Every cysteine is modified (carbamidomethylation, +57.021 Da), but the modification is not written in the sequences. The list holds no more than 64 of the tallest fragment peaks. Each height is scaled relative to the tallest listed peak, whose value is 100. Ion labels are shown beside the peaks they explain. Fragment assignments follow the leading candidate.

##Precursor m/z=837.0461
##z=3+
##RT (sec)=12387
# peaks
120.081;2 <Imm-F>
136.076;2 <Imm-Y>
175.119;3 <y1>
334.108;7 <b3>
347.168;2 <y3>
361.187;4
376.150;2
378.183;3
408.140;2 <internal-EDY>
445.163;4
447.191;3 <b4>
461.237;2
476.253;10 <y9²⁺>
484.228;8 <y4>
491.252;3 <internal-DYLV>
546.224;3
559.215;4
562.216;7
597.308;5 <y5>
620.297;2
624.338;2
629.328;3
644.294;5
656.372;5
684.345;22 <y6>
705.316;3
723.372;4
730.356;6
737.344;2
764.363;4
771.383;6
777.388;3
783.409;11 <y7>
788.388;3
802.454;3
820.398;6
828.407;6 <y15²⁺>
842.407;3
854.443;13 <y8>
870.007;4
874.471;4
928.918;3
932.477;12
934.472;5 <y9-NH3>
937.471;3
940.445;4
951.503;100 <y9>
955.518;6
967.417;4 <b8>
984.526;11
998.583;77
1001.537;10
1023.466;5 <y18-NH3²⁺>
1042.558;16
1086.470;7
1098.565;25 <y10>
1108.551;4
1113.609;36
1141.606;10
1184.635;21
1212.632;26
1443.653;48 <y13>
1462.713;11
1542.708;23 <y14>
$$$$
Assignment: ADM[+15.9949]IEDYLVDDDFPAVSIHGDR (near certain)
PTMs: oxidation on M3
Formula: C108H161N27O40S
Precursor error: +2.0 ppm
From protein: RNA helicase (BN1205_067220, B9PMM2)

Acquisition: The study covers Homo sapiens and Toxoplasma gondii RH. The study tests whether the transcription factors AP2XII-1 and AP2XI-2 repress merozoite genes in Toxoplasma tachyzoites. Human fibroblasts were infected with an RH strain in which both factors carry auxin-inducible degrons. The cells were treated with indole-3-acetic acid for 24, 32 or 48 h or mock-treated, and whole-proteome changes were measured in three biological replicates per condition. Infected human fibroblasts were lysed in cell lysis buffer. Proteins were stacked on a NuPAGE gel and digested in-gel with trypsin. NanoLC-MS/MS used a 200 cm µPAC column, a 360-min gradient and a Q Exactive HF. Sample details: strain: RH AP2XII-1 mAID / AP2XI-2 mAID; material: infected human foreskin fibroblast cells; genotype: AP2XII-1 and AP2XI-2 conditional double knockdown (auxin-inducible degron); treatment: indole-3-acetic acid (AP2 depletion); time: 48 h; medium: DMEM with 10% fetal bovine serum. Protein digestion was performed with trypsin. Measured on Q Exactive HF.